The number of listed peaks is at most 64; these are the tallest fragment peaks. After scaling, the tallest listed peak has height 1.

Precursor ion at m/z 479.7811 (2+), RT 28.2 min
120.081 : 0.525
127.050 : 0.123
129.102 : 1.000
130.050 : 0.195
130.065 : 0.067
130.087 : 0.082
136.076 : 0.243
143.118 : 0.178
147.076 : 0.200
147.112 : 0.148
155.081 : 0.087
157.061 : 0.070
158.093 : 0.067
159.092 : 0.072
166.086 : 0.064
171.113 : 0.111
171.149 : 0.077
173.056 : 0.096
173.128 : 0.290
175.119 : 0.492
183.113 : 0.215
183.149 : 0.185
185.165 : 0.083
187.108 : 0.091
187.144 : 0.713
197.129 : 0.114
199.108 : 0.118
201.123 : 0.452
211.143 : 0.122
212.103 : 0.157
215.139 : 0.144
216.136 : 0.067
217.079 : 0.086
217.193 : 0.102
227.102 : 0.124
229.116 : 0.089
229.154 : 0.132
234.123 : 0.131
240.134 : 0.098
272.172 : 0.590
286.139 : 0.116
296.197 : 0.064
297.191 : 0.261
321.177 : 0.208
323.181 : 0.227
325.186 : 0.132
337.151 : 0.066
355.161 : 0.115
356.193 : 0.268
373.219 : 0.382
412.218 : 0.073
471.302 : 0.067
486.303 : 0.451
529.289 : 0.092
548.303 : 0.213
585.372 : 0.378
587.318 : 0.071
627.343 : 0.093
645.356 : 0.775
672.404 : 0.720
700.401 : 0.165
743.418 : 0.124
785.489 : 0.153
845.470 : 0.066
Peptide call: ISLPGGISSK
Posterior probability: 99%
Elemental formula: C42H75N11O14
Explained intensity: 32%
Bond coverage: 6 of 9
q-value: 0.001
From protein: Uncharacterized protein (AA0117_g10769, A0A177DVY5)
Cleavage: one end was not made by the enzyme
Fragment assignments:
y1+	147.112
y3+	321.177
y6+	548.303
y7+	645.356
y7++	323.181
y9+	845.470
b2+	201.123
y1-H2O+	129.102
y1-NH3+	130.087
y2-H2O+	216.136
y7-H2O+	627.343
b2-H2O+	183.113
b3-H2O+	296.197
a2+	173.128
internal-PGG	212.103
internal-LPGG	325.186
internal-PGGIS	412.218

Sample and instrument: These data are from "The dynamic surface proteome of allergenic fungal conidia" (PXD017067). Conditions of this sample: organism: Alternaria alternata; material: resting conidia. Digestion protease: trypsin. Spectra were acquired on Q Exactive.